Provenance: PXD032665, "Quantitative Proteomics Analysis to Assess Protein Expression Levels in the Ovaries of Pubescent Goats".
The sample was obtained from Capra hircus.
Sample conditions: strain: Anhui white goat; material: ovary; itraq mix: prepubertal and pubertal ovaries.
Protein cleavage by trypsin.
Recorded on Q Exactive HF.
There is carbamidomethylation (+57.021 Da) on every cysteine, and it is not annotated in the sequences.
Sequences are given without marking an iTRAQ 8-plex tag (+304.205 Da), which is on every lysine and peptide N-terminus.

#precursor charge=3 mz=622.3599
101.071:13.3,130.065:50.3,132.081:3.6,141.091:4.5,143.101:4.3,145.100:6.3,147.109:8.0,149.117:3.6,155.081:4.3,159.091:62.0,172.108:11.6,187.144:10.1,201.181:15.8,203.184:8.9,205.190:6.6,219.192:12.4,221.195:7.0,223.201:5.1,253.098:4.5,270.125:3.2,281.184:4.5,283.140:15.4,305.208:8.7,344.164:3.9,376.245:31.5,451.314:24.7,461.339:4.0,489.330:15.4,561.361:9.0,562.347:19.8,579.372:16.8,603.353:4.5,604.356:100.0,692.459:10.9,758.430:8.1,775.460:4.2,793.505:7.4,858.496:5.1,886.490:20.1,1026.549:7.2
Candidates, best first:
1) ALDPGQWTIQK	0.99
Modifications: only the fixed ones; Share of listed intensity explained: 66%; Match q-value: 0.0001; Source protein: Amine oxidase (LOC102168295, A0A452DSW4); Protein positions: 253-263; Organism: Capra hircus
Peak labels:
101.071:13.3 = imm Q,130.065:50.3 = unknown,132.081:3.6 = unknown,141.091:4.5 = unknown,143.101:4.3 = unknown,145.100:6.3 = unknown,147.109:8.0 = unknown,149.117:3.6 = unknown,155.081:4.3 = int PG,159.091:62.0 = imm W,172.108:11.6 = unknown,187.144:10.1 = unknown,201.181:15.8 = unknown,203.184:8.9 = unknown,205.190:6.6 = unknown,219.192:12.4 = unknown,221.195:7.0 = unknown,223.201:5.1 = unknown,253.098:4.5 = unknown,270.125:3.2 = unknown,281.184:4.5 = unknown,283.140:15.4 = int PGQ,305.208:8.7 = cleaved tag,344.164:3.9 = unknown,376.245:31.5 = b1,451.314:24.7 = y1,461.339:4.0 = a2,489.330:15.4 = b2,561.361:9.0 = y2-H2O,562.347:19.8 = y2-NH3,579.372:16.8 = y2,603.353:4.5 = unknown,604.356:100.0 = b3,692.459:10.9 = y3,758.430:8.1 = b5,775.460:4.2 = unknown,793.505:7.4 = y4,858.496:5.1 = a6,886.490:20.1 = b6,1026.549:7.2 = unknown